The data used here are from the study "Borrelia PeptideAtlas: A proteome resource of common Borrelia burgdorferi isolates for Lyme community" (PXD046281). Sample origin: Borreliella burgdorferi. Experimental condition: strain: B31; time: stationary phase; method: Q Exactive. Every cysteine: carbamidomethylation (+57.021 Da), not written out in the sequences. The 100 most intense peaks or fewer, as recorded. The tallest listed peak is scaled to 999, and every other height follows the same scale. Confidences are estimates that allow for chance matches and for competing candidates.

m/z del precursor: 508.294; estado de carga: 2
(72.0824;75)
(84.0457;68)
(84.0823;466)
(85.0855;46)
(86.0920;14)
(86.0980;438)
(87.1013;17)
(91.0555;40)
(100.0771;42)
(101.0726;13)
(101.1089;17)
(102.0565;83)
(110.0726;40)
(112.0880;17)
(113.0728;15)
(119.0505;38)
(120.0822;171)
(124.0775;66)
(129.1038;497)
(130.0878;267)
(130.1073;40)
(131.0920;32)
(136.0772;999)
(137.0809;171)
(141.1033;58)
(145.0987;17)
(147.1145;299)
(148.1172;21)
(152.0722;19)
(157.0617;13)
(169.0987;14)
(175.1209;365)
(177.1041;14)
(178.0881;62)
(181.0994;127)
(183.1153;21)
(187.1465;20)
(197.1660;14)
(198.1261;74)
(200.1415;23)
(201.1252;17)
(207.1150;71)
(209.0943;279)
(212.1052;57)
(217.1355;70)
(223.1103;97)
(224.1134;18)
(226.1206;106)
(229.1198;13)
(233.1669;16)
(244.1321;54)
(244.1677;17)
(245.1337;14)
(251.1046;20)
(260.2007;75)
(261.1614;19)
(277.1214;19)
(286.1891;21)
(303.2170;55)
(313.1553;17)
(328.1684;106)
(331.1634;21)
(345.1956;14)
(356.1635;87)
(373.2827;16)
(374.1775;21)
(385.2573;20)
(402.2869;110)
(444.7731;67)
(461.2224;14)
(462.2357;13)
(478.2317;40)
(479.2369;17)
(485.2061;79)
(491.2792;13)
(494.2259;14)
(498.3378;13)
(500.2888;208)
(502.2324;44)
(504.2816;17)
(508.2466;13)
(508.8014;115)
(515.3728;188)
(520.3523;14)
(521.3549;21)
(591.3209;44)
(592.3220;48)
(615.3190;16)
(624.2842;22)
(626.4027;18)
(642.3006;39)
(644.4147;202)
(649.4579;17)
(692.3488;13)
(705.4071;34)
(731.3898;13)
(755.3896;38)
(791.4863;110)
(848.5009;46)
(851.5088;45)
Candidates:
#1 (ac)-LSEEIVRK (prob. 0.99)
Modifications: acetylation on the N-terminus
Calculated monoisotopic mass: 1014.5710 Da
Matched intensity: 38%
Bond coverage: 5 of 7
Matched peaks: V immonium at 72.0824 | E-H2O immonium at 84.0457 | K-NH3 immonium at 84.0823 | K-NH3 immonium M+1 at 85.0855 | L/I immonium at 86.0980 | L/I immonium M+1 at 87.1013 | K immonium at 101.1089 | E immonium at 102.0565 | R-NH3 immonium at 112.0880 | y1-H2O at 129.1038 | y1-NH3 at 130.0878 | y1-H2O M+1 at 130.1073 | y1-NH3 M+1 at 131.0920 | y1 at 147.1145 | y1 M+1 at 148.1172 | y2-NH3 at 286.1891 | y2 at 303.2170 | y3-NH3 at 385.2573 | y3 at 402.2869 | y4 at 515.3728 | y5-H2O at 626.4027 | y5 at 644.4147